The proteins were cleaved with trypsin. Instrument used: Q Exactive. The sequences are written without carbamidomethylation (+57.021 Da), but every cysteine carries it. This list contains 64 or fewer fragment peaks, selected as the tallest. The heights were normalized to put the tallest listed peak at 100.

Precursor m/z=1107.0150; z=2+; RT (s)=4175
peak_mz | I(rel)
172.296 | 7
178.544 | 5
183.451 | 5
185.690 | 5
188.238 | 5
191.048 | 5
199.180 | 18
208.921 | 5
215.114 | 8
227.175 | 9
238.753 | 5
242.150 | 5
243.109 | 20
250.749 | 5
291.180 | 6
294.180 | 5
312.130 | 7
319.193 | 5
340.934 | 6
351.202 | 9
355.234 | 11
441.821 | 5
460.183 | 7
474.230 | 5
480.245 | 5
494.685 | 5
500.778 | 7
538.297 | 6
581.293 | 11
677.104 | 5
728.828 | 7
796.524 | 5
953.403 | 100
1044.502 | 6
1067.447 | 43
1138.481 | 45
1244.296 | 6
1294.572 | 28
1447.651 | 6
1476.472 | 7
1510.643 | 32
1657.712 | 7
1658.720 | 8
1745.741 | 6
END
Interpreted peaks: 199.180 (a2); 215.114 (int. QN-CO); 227.175 (b2); 242.150 (int. LQ); 243.109 (int. QN); 294.180 (y2); 351.202 (y3); 355.234 (b3); 480.245 (y4); 538.297 (b5-H2O); 581.293 (y5); 953.403 (y8); 1067.447 (y9); 1138.481 (y10); 1294.572 (y12); 1510.643 (y14); 1657.712 (y15); 1658.720 (y15 M+1)
Proposed peptides:
1) ILQNSFTDGVANPCDTEGFK: 99%
Theoretical neutral mass: 2212.0106 Da | Mass error: +2.2 ppm | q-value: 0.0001 | Measured neutral mass: 2212.015 Da